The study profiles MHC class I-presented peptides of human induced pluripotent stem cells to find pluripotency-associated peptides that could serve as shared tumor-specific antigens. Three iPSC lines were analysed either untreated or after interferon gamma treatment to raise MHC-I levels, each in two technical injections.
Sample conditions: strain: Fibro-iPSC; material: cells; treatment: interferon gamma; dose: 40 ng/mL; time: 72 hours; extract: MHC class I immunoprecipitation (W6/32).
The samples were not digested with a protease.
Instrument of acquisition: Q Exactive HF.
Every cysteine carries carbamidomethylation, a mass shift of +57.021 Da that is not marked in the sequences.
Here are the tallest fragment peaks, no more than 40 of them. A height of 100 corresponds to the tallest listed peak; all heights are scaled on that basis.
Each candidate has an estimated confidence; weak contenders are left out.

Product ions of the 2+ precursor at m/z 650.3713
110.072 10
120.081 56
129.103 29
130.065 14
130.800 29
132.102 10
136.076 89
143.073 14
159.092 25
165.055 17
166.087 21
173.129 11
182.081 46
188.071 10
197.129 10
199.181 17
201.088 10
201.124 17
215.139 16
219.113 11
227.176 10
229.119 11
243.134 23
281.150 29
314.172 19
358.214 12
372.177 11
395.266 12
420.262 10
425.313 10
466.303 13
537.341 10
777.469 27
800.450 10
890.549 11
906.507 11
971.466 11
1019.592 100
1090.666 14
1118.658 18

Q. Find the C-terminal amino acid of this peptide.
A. Y, tyrosine.

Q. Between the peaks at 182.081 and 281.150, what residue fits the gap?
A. Spacing 99.069 -> valine (V), residue mass 99.068.

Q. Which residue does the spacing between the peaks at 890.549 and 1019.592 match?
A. Between the peaks lies a gap of 129.043, matching glutamate (E), for which the residue mass is 129.043.

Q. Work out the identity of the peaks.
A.
182.081 → y1+ +Y
281.150 → y2+ +V
420.262 → b3+ +KKY
777.469 → b6+ +PFI
890.549 → b7+ +L
1019.592 → b8+ +E
1118.658 → b9+ +V
1090.666 → a9+
199.181 → int. IL-CO
201.124 → int. EV-CO
215.139 → int. LE-CO
227.176 → int. IL
229.119 → int. EV
243.134 → int. LE
358.214 → int. PFI
120.081 → imm. F
136.076 → imm. Y

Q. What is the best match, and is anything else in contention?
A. KKYPFILEVY - 0.99